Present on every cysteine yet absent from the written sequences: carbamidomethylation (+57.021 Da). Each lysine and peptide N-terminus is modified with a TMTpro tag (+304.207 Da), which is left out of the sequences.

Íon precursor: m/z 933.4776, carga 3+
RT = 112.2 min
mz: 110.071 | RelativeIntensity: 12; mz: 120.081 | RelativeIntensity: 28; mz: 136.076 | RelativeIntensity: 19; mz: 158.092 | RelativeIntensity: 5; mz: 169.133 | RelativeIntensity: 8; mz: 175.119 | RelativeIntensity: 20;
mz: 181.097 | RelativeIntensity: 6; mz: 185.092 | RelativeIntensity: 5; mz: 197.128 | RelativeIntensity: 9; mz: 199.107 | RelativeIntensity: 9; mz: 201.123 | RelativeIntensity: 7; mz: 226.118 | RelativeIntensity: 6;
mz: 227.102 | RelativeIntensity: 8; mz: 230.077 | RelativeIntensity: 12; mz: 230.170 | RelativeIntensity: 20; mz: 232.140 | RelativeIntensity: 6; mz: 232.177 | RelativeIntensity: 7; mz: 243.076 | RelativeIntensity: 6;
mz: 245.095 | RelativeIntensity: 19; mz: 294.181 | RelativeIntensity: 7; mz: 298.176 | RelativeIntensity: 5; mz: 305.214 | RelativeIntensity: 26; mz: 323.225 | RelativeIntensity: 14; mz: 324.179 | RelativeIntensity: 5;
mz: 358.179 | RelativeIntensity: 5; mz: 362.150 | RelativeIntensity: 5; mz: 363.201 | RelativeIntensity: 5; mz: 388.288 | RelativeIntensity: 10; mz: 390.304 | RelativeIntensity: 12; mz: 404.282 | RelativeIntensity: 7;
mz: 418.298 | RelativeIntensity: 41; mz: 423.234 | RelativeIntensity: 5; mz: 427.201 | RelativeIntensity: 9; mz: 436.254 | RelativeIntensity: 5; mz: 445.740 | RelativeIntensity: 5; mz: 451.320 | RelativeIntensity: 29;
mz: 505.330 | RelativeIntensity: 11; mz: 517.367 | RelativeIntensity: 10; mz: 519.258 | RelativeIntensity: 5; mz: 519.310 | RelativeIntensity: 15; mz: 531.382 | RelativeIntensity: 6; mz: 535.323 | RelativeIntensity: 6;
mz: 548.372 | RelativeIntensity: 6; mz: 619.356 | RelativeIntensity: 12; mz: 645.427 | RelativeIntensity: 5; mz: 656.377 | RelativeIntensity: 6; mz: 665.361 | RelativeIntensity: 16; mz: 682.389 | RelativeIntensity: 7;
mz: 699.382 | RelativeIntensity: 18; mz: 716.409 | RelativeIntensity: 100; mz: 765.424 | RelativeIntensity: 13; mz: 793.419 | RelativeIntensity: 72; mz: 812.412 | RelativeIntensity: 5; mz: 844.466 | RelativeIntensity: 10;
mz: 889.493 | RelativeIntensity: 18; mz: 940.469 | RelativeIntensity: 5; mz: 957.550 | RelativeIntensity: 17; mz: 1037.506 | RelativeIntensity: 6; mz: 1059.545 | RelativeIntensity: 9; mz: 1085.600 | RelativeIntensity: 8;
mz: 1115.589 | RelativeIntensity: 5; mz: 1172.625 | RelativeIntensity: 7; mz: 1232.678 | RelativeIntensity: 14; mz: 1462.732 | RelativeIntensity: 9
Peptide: LSCQPM(+15.99)LSVDDFQLQPPVTFR
How sure: 0.99
Molecular formula: C118[13C]7H197N29[15N]2O37S2
Precursor mass error: +0.2 ppm
Organism: Mus musculus
Marked peaks:
- y6, 716.41
- b4, 793.42
- b1, 418.30
- imm(F), 120.08
- tag ion, 305.21
- y1, 175.12
- int(PM(+15.99)), 245.10
- y6-NH3, 699.38
- y8, 957.55
- b3, 665.36
- y10, 1232.68
- a4, 765.42
- y5, 619.36
- a1, 390.30
- b2, 505.33
- y7, 844.47
- int(PV), 197.13
- y12, 1462.73
- y9, 1085.60
- int(PV-CO), 169.13
- int(LS), 201.12
- int(PPV), 294.18
- b6, 1037.51
- int(QP), 226.12
- y1-NH3, 158.09
- int(PM(+15.99)L), 358.18
- int(PVT), 298.18
- y3, 423.23
- int(LQPP), 436.25

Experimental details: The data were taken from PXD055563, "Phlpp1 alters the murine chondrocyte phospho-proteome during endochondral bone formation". The sample derives from Mus musculus. Enzyme: trypsin. The mass spectrometer was Orbitrap Fusion Lumos.